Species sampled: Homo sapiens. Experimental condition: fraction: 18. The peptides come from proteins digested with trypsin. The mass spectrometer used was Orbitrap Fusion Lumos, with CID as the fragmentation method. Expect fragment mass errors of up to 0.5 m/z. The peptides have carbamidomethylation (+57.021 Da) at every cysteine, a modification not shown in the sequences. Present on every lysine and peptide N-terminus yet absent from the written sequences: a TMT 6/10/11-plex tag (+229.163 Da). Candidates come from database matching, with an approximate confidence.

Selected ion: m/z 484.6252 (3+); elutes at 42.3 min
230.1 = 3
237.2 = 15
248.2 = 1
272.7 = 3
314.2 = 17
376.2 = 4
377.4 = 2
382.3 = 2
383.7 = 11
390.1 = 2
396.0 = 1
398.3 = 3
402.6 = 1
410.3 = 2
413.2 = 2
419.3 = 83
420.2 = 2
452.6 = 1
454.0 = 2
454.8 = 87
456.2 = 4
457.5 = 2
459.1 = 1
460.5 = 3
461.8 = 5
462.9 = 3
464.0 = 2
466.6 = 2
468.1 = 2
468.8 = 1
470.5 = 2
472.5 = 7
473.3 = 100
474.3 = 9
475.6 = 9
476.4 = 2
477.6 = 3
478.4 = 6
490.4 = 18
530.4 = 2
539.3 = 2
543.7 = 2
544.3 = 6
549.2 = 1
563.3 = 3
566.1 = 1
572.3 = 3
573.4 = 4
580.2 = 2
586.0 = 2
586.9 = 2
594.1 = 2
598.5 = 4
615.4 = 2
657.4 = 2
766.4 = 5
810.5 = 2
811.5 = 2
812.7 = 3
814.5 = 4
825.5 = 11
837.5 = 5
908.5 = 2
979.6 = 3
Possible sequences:
* PAEAPAAAAPK - near certain, 99%
Molecular formula: C60[13C]8H112N14[15N]2O18; Calculated monoisotopic mass: 1450.8550 Da; Intensity explained: 70%; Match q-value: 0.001; Taxon: Homo sapiens; Measured neutral mass: 1450.854 Da; Stretches of unproven order: E3-A6
Peak labels: 376.2: y(1)+, 473.3: y(2)+, 237.2: y(2)++, 544.3: y(3)+, 272.7: y(3)++, 563.3: y(10)++, 398.3: b(2)+, 766.4: b(6)+, 383.7: b(6)++, 419.3: b(7)++, 908.5: b(8)+, 454.8: b(8)++, 979.6: b(9)+, 490.4: b(9)++, 474.3: y(2)+ isotope